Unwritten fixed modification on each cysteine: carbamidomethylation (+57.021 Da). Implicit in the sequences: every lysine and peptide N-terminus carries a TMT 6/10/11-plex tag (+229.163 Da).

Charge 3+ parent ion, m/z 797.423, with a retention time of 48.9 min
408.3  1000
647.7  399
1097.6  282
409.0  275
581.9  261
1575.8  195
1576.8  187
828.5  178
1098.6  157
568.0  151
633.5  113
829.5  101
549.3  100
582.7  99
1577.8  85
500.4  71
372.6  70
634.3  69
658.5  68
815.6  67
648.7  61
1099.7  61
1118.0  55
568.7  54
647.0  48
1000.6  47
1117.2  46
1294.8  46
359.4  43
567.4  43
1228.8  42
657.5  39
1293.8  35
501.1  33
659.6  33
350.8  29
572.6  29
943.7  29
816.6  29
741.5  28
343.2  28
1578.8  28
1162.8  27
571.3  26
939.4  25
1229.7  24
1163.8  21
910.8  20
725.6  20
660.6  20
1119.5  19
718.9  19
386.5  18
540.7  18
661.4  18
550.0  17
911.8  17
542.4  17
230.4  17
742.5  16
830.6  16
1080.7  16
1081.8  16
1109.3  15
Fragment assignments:
571.3 y6
741.5 y8 +GL
828.5 y9 +S
943.7 y10 +D
1000.6 y11 +G
1097.6 y12 +P
549.3 y12 2+
1228.8 y13 +M
1575.8 y16 +PSY
343.2 b1 +L
350.8 b2 2+ +K
815.6 b3 +D
408.3 b3 2+
500.4 b5 2+ +PS
1162.8 b6 +Y
581.9 b6 2+
1293.8 b7 +M
647.7 b7 2+
910.8 b13 2+
939.4 b14 2+ +G
742.5 y8 13C
816.6 b3 13C
829.5 y9 13C
1098.6 y12 13C
1163.8 b6 13C
1229.7 y13 13C
1576.8 y16 13C
Sequence: LKDPSYMPGDSGLGQGPGR - almost certain, 99%
Chemical formula: C98[13C]8H170N26[15N]2O32S; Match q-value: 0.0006; Source protein: Chlorophyll a-b binding protein, chloroplastic (PCAL00307_LOCUS8124, A0A6S8TCV5); Residues: 155-173; Taxon: Pelagomonas calceolata; Observed mass: 2389.247 Da

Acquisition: Organism: Pelagomonas calceolata. The study examines how the marine pelagophyte Pelagomonas calceolata acclimates to combined iron and light limitation. Cultures grown at high or low light and iron replete, deplete, or iron-resupplied were sampled at day and night for TMT-labelled proteomics, pooled into five TMT 10-plex sets with internal reference channels and fractionated by high-pH chromatography. The sample: strain: CCMP1756; material: cells; medium: Aquil synthetic seawater; mixed conditions: iron replete, deplete and resupply at high and low light, day and night, plus pooled reference; fraction: 4. Digestion: trypsin. Fragment spectra were generated by CID and measured on LTQ Orbitrap Velos. MS2 resolution: low (0.5 m/z tolerance).